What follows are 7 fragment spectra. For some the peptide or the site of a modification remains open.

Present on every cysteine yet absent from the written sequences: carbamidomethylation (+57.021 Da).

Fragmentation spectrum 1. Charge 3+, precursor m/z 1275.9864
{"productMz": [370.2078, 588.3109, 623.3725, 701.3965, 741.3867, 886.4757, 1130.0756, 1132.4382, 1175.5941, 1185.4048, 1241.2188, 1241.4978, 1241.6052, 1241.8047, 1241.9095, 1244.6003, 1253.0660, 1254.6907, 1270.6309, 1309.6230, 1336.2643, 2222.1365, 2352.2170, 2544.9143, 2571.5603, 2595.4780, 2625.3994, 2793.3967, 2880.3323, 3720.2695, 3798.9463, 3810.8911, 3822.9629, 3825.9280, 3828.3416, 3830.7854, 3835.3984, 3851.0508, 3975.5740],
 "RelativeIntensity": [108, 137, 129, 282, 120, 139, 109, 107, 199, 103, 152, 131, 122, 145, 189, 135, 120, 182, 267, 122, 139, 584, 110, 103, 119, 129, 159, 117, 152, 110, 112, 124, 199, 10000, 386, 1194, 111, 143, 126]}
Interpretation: NAALFALGQFSENLQPHISSYSEEVM[Oxidation]PLLLSYLK - 90%
Monoisotopic mass: 3824.9335 Da | Error: +1.0 ppm | Cleavages seen: 9 of 33 | Source protein: Importin-4 (Ipo4, Q8VI75) | Measured neutral mass: 3824.937 Da
Annotated peaks: 370.2078 is b(4), 588.3109 is b(6), 623.3725 is y(5), 701.3965 is b(7), 741.3867 is b(8)-17, 886.4757 is b(9), 1175.5941 is y(20)(2+), 1244.6003 is b(23)-17(2+), 2222.1365 is y(19), 2793.3967 is y(24), 2880.3323 is b(26), 3825.9280 is parent

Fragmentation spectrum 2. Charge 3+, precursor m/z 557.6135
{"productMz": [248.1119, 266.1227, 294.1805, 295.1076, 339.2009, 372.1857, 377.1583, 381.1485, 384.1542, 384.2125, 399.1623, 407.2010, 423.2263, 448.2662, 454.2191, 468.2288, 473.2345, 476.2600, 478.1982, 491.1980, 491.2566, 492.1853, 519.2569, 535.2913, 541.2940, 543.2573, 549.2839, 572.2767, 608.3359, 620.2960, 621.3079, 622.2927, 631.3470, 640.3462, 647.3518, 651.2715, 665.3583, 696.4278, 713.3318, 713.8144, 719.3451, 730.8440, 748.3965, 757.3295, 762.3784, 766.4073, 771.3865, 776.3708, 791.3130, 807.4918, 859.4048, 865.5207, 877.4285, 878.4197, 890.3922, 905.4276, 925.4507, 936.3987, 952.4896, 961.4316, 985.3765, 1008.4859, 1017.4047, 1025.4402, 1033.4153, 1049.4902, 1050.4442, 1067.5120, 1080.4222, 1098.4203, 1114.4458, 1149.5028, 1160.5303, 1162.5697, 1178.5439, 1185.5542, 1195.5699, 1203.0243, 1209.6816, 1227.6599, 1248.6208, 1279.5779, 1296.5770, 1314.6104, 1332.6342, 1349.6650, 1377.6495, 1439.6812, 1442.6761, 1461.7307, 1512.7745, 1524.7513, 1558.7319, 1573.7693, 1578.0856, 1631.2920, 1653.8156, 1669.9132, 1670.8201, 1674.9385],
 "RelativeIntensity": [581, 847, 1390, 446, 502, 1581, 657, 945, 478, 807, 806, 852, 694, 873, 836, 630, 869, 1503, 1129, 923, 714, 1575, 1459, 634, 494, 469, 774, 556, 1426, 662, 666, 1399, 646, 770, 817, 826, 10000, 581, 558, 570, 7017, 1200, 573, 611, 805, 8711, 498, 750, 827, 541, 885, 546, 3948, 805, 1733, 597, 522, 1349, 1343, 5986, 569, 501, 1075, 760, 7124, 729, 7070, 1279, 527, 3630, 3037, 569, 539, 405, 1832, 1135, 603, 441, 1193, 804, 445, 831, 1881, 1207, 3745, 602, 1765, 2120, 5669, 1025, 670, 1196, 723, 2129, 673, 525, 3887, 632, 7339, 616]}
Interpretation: no confident match
Measured neutral mass: 1669.819 Da

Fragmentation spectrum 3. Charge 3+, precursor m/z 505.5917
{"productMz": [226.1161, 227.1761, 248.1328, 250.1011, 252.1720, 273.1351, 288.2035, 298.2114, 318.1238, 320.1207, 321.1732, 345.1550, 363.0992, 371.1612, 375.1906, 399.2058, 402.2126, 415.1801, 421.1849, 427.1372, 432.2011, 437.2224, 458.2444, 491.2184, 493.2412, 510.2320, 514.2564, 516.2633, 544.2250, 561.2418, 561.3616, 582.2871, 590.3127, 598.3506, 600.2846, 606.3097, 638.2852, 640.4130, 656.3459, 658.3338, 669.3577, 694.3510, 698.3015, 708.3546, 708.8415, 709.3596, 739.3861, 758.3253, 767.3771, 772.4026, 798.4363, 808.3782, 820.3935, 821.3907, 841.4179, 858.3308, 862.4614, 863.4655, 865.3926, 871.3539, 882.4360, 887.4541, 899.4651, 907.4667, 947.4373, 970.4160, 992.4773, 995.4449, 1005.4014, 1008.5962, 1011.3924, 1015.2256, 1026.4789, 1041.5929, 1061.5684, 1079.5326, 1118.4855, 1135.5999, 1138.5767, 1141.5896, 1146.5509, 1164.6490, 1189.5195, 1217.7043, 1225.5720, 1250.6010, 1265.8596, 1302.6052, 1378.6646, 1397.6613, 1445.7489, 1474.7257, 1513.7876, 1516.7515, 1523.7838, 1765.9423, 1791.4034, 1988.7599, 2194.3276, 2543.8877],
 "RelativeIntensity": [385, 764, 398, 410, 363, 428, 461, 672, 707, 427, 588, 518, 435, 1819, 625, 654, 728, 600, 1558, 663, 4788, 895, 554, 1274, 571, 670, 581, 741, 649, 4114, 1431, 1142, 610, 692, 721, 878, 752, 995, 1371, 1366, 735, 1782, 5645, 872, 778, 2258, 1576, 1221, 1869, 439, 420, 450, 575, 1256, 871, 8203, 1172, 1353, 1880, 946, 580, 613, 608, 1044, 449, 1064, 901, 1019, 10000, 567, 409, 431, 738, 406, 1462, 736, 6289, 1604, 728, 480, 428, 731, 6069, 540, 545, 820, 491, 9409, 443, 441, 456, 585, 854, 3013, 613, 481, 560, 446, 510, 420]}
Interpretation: no peptide assigned
Measured neutral mass: 1513.753 Da

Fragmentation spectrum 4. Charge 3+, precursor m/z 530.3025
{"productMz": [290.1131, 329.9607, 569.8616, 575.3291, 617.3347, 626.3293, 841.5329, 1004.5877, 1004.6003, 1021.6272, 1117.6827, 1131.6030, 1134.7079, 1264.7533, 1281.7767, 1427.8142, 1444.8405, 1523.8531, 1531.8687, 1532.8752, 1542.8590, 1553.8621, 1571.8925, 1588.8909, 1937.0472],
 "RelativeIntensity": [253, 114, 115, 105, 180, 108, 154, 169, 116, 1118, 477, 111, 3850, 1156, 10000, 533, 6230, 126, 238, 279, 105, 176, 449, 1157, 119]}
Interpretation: not identified
Measured neutral mass: 1587.886 Da

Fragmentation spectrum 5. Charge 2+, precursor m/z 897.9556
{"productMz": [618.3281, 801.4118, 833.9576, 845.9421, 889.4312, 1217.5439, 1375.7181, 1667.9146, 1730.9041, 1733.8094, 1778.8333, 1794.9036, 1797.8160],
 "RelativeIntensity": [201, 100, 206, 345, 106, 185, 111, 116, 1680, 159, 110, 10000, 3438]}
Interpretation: RLQQELM[Oxidation]ILM[Oxidation]TSGDK - 30%
Measured neutral mass: 1793.897 Da
Annotated peaks: 889.4312 is parent-17(2+), 1794.9036 is parent

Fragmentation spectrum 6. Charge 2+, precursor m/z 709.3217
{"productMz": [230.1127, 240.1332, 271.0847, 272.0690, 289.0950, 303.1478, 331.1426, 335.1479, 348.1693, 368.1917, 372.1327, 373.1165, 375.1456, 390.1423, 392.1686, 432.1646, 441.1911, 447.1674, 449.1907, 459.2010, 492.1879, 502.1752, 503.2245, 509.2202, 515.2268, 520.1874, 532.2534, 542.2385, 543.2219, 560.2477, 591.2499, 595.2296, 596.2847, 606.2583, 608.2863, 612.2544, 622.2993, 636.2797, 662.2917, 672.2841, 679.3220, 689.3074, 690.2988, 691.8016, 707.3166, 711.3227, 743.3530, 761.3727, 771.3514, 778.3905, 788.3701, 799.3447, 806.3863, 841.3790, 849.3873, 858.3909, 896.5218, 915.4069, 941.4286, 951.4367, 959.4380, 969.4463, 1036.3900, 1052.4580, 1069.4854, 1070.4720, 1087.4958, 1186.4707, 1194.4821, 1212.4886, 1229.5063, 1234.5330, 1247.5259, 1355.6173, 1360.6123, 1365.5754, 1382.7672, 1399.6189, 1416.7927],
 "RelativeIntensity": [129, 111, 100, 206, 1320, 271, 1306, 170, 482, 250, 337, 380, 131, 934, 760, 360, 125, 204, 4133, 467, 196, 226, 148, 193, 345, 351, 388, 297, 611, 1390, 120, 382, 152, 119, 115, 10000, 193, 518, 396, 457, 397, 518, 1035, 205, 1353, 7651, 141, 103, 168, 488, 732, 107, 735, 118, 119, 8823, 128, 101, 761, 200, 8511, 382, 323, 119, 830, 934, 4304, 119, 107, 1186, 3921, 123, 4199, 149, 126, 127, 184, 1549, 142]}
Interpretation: no peptide assigned
Measured neutral mass: 1416.629 Da

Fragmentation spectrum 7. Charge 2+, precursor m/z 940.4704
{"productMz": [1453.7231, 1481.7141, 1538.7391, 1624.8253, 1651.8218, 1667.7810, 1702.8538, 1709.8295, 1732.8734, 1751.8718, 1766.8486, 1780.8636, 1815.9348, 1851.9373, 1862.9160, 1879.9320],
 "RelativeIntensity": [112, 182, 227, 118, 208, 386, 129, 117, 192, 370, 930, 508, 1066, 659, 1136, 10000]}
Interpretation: not identified
Measured neutral mass: 1878.926 Da

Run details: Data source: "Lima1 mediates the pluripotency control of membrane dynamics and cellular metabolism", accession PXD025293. The analysed material came from Mus musculus. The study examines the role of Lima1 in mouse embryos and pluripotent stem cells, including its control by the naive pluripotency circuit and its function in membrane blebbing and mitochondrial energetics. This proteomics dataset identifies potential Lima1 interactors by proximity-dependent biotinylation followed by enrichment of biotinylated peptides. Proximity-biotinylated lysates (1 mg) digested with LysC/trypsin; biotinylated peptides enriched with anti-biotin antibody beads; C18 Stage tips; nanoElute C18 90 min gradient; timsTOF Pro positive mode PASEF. The enzyme used for digestion was trypsin. The mass spectrometer used for acquisition was timsTOF Pro. Note that fragments of known charge are reported as if singly charged.